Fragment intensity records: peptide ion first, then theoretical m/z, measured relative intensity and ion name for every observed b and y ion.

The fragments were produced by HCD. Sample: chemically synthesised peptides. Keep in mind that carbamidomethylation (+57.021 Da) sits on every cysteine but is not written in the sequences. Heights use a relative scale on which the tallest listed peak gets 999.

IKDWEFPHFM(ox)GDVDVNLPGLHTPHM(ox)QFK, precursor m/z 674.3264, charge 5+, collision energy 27
> 654.830   999 [y11^2]
> 655.328   700 [y17^3]
> 867.385   311 [b14^2]
> 436.889   218 [y11^3]
> 973.941   144 [b16^2]
> 768.393   112 [y13^2]
> 760.337   104 [b12^2]
> 916.919   97 [b15^2]
> 711.372   74 [y12^2]
> 809.872   61 [b13^2]
> 606.303   54 [y10^2]
> 803.387   53 [y6]
> 904.435   39 [y7]
> 817.927   27 [y14^2]
> 521.250   27 [y8^2]
> 147.113   26 [y1]
> 569.275   25 [y4]
> 875.441   24 [y15^2]
> 687.324   22 [b17^3]
> 578.592   20 [b14^3]
> 294.181   18 [y2]
> 819.404   18 [b6]
> 474.583   17 [y12^3]
> 1030.483   14 [b17^2]
> 1041.493   13 [y8]
> 577.792   11 [y9^2]
> 706.334   11 [y5]
> 402.197   10 [y6^2]
> 422.240   9 [y3]
> 543.293   8 [b4]
> 611.615   7 [b15^3]

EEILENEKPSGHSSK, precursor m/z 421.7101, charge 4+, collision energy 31
> 699.342   999 [y7]
> 600.286   739 [y11^2]
> 535.765   601 [y10^2]
> 656.828   349 [y12^2]
> 350.175   304 [y7^2]
> 438.221   227 [y12^3]
> 321.177   168 [y3]
> 602.289   150 [y6]
> 414.222   133 [y8^2]
> 827.437   116 [y8]
> 259.092   95 [b2]
> 147.113   92 [y1]
> 234.145   89 [y2]
> 515.257   72 [y5]
> 478.743   64 [y9^2]
> 357.512   61 [y10^3]
> 458.236   58 [y4]
> 400.527   52 [y11^3]
> 682.328   43 [b12^2]
> 229.622   28 [y4^2]
> 956.480   27 [y9]
> 301.648   22 [y6^2]
> 1070.522   22 [y10]

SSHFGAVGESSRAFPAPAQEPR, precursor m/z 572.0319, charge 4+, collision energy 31
> 697.363   999 [y6]
> 349.185   855 [y6^2]
> 710.834   845 [b14^2]
> 637.300   499 [b13^2]
> 794.879   448 [b16^2]
> 600.310   395 [y5]
> 529.273   388 [y4]
> 272.172   322 [y2]
> 587.257   141 [b6]
> 312.130   139 [b3]
> 686.326   112 [b7]
> 800.397   105 [y15^2]
> 459.199   87 [b4]
> 175.119   84 [y1]
> 759.360   83 [b15^2]
> 707.365   75 [y13^2]
> 401.214   67 [y3]
> 601.781   57 [b12^2]
> 768.400   44 [y7]
> 516.220   40 [b5]
> 566.957   34 [y16^3]
> 743.347   34 [b8]
> 425.202   27 [b13^3]
> 771.887   25 [y14^2]
> 704.352   25 [y20^3]
> 733.363   22 [y21^3]
> 1420.660   16 [b14]